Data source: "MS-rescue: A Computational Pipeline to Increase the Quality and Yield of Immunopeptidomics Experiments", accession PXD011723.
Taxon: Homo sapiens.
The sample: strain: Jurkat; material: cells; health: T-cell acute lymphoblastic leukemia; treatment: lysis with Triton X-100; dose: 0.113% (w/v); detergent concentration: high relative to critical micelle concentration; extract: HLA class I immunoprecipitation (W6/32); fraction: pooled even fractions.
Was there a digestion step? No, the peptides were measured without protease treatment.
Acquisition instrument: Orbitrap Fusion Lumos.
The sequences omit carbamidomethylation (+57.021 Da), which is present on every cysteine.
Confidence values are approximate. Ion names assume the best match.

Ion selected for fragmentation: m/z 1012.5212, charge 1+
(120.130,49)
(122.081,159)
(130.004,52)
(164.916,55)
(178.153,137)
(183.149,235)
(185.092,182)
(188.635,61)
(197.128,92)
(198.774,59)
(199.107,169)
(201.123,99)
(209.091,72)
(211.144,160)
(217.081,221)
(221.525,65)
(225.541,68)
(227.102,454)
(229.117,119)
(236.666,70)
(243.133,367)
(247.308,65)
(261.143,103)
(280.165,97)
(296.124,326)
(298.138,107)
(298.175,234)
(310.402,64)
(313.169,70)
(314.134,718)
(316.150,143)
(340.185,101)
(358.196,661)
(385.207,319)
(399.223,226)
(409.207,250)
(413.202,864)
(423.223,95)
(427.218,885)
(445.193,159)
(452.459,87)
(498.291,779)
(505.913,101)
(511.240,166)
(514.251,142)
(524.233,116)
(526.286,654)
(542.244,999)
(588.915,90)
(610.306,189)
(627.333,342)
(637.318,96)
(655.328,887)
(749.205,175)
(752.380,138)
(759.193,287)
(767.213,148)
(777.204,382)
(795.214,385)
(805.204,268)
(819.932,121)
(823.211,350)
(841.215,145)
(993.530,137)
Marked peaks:
261.143 → y2 +EL
358.196 → y3 +P
211.144 → b2 +LP
298.175 → b3 +S
427.218 → b4 +E
526.286 → b5 +V
655.328 → b6 +E
752.380 → b7 +P
243.133 → y2-H2O
340.185 → y3-H2O
409.207 → b4-H2O
637.318 → b6-H2O
183.149 → a2
399.223 → a4
498.291 → a5
627.333 → a6
296.124 → int. PSE-H2O
298.138 → int. SEV-H2O
314.134 → int. PSE
316.150 → int. SEV
413.202 → int. PSEV
445.193 → int. SEVE
542.244 → int. PSEVE
ID: LPSEVEPEL (confidence 99%)
Modified residues: none | Calculated monoisotopic mass: 1011.5124 Da | Explained intensity: 60% | Cleavages seen: 6 of 8 | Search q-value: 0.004 | Protein's organism: Homo sapiens | Measured neutral mass: 1011.514 Da